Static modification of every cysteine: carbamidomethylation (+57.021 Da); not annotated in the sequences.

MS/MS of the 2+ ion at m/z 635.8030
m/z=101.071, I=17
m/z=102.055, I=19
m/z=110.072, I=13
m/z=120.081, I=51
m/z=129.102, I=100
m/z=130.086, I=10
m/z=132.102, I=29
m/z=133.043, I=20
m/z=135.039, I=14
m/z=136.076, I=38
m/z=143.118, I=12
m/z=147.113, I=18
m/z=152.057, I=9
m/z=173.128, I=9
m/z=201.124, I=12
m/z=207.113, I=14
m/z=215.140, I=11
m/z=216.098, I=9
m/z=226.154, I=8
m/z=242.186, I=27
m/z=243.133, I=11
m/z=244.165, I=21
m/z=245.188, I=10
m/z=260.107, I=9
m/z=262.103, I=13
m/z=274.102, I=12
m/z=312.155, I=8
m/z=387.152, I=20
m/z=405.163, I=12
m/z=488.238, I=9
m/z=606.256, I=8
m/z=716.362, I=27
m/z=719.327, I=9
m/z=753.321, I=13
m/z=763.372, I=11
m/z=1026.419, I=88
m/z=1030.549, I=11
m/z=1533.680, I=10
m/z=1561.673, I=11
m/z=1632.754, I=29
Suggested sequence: KTSCEFTGDIL
Match probability: 85%
Mods: only the fixed ones | Error: +0.3 ppm | Explained intensity: 32% | Backbone bonds with an ion: 4 of 10 | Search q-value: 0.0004 | From protein: V-type proton ATPase subunit B, brain isoform (Atp6v1b2, P62814) | Residues: 109-119 | Cleavage: one end was not made by the enzyme | Residues the ladder does not order: K1-E5, T7-D9
Fragment assignments: imm E = 102.06; imm F = 120.08; y1 = 132.10; imm C(cam) = 133.04; y2 = 245.19; int(TGD) = 274.10; b5 = 606.26; b6 = 753.32; b9 = 1026.42

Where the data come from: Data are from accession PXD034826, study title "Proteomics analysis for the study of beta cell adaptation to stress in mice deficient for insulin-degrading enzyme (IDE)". Sample species: Mus musculus. Protein digestion was performed with trypsin. Acquisition instrument: timsTOF. Charge deconvolution was applied to those fragments whose charge was readable.